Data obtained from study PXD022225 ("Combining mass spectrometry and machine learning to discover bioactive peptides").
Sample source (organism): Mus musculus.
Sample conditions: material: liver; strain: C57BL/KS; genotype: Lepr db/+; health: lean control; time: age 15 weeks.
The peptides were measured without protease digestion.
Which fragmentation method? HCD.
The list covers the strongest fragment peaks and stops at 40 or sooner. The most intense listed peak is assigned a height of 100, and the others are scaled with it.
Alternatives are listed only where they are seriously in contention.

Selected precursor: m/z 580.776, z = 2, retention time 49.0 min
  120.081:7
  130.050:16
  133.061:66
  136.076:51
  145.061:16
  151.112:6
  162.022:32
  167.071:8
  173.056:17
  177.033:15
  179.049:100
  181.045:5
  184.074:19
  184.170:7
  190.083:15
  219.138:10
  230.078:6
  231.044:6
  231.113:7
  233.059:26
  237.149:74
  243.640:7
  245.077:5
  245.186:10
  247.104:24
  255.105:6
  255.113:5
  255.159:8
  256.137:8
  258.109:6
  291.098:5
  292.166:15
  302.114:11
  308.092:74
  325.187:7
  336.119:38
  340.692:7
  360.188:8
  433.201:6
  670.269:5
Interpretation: EGAIDDSLIGGN
ID confidence: 90%
Modifications: none; Molecular formula: C47H77N13O21; Theoretical neutral mass: 1159.5357 Da; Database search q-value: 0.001; Organism: Mus musculus; Observed mass: 1159.537 Da
Fragment ions: 133.061 [y1], 247.104 [y3], 173.056 [y2-NH3], 190.083 [y2], 360.188 [y4], 230.078 [y3-NH3], 258.109 [b3], 670.269 [b7-H2O]